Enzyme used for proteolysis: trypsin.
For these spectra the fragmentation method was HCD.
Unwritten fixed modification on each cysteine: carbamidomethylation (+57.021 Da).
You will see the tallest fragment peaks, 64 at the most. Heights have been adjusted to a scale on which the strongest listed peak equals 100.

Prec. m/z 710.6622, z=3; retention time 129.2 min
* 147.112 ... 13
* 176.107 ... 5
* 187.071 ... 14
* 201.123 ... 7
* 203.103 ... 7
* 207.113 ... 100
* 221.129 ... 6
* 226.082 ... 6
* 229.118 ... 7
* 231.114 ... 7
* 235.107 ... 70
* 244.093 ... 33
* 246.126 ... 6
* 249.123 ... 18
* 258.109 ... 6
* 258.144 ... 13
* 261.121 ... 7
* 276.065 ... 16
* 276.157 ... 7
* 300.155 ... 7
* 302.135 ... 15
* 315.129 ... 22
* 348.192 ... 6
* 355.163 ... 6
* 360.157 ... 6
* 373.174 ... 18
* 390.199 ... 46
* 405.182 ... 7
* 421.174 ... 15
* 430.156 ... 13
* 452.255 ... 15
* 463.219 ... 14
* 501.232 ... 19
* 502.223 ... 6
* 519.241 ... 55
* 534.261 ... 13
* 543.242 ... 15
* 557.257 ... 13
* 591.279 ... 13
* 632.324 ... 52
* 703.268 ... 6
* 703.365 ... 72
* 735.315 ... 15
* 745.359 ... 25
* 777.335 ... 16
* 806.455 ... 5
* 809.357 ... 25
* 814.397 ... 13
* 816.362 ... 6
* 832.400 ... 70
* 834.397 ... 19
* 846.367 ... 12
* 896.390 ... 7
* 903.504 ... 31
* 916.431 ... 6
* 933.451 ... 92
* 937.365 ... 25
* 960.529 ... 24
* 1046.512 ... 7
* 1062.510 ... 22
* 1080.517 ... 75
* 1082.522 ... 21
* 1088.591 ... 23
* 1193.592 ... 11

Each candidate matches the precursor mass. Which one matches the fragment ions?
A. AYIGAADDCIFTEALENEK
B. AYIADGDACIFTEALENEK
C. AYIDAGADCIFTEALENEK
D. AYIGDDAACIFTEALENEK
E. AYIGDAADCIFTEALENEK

AYIDAGADCIFTEALENEK, option C. Matched fragment ions of the b and y series: 14 for A, 16 for B, 18 for C, 14 for D and 15 for E.

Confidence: 99%
Fragment matches:
- y1, 147.112
- int. DA, 187.071
- int. ID-CO, 201.123
- a2, 207.113
- int. FT-CO, 221.129
- int. EN-H2O, 226.082
- int. ID, 229.118
- int. FT-H2O, 231.114
- b2, 235.107
- int. EN, 244.093
- int. FT, 249.123
- y2-H2O, 258.144
- int. DC, 276.065
- y2, 276.157
- int. IDA, 300.155
- int. TEA, 302.135
- int. DAGA, 315.129
- b3, 348.192
- y3-NH3, 373.174
- y3, 390.199
- b4, 463.219
- y4-H2O, 501.232
- y4-NH3, 502.223
- y4, 519.241
- b5, 534.261
- b6, 591.279
- y5, 632.324
- y6, 703.365
- b8, 777.335
- y7-H2O, 814.397
- y7, 832.400
- y15 2+, 834.397
- y8-NH3, 916.431
- y8, 933.451
- b9, 937.365
- y9-H2O, 1062.510
- y9, 1080.517
- y10, 1193.592